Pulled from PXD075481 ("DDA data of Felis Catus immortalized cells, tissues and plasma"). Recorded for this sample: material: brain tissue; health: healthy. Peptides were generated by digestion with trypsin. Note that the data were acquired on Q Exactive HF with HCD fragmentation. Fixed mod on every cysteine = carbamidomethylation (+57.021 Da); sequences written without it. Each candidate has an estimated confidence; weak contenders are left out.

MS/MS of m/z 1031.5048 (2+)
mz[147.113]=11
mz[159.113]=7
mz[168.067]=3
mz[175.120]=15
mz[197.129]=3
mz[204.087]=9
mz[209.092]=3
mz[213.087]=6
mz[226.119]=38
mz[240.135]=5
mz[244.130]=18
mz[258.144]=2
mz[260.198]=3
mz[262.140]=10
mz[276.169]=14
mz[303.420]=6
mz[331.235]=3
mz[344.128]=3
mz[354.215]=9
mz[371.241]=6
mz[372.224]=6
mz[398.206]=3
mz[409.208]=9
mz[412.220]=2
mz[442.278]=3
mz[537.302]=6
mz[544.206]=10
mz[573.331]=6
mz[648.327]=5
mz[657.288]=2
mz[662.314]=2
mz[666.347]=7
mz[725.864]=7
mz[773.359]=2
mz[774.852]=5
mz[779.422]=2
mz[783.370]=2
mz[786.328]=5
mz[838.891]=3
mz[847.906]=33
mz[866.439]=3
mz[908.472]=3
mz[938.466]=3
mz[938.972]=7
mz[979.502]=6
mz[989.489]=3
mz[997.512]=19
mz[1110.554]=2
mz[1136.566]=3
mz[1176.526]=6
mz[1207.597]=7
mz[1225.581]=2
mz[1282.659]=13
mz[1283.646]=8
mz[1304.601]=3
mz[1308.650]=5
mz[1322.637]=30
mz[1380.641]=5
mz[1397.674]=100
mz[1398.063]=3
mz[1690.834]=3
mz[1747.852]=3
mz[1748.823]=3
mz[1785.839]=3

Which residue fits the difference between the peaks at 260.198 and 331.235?
The match is alanine (A): gap 71.037, residue mass 71.037.

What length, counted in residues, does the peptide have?
Residue count: 20.

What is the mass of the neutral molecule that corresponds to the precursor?
2060.995 Da, calculated as (m/z − 1.00728) × 2.

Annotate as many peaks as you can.
ion	m/z
y1	147.113
y2	260.198
y3	331.235
y5	573.331
y9	989.489
y10	1136.566
y11	1207.597
y12	1308.650
y16	1690.834
y17	1747.852
y18++	938.466
b4	372.224
y19-NH3++	979.502
b4-H2O	354.215
b18-NH3	1785.839
a2	159.113

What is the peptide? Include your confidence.
SVKGPDGLTAFEATDNQAIK 0.90

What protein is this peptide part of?
Myotrophin (MTPN, A0ABI7WJ49), residues 111 to 130.

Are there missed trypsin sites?
Missed cleavages: 1; C-terminal to K3.

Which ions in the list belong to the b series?
b4.

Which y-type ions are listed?
y1, y2, y3, y5, y9, y10, y11, y12, y16, y17 and y18.